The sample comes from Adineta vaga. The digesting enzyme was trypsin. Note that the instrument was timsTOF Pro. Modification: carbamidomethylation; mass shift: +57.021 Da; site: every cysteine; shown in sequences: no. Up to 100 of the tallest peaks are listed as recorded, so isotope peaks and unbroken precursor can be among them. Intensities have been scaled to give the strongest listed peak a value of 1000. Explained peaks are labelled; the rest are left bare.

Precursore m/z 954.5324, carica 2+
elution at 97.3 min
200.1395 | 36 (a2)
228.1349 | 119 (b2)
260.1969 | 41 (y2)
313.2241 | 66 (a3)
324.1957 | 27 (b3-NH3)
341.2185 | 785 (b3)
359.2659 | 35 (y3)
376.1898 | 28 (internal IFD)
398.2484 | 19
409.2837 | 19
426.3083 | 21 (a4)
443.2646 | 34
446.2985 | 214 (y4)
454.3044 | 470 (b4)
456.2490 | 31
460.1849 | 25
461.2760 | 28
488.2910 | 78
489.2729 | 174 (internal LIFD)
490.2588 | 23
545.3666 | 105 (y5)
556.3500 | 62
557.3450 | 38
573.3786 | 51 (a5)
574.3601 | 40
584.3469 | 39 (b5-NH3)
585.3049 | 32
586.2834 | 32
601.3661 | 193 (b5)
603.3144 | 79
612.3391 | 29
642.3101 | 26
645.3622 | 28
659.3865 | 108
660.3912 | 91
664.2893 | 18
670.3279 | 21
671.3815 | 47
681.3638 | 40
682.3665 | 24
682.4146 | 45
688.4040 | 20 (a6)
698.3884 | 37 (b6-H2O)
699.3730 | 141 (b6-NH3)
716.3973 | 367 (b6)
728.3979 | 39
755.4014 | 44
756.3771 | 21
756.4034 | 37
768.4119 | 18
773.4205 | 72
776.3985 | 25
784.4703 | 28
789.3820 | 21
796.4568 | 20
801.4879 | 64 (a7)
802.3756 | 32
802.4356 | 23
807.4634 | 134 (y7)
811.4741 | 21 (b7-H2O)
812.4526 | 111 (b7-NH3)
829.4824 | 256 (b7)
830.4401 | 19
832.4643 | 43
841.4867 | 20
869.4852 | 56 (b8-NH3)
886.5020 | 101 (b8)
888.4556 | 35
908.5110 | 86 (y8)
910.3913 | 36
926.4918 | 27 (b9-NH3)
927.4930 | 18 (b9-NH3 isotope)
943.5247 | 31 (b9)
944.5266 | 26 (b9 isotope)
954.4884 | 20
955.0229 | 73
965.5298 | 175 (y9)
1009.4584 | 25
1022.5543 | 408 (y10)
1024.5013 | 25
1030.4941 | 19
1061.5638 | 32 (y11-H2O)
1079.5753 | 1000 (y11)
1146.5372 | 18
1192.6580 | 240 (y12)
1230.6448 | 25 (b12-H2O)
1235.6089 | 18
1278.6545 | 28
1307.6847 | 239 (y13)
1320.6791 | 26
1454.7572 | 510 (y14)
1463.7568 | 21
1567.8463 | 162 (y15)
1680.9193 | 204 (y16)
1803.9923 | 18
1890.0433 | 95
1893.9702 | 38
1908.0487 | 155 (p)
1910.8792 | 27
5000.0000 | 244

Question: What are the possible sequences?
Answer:
* NILIFDLGGGTFDVSVLK (prob. 99%)

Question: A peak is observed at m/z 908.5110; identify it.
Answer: At m/z 908.5110 the ion is y8, which denotes the last 8 residues (TFDVSVLK), charge 1+.

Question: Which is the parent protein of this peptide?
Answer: Heat shock protein 70 (EDS130_LOCUS6382, A0A813UMM4, Adineta ricciae), residues 192 to 209 (not unique: other genes encoding it, 7).

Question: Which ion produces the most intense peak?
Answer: m/z 1079.5753, ion y11, the last 11 residues (GGGTFDVSVLK), charge 1+.

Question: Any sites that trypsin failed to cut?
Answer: No missed cleavages.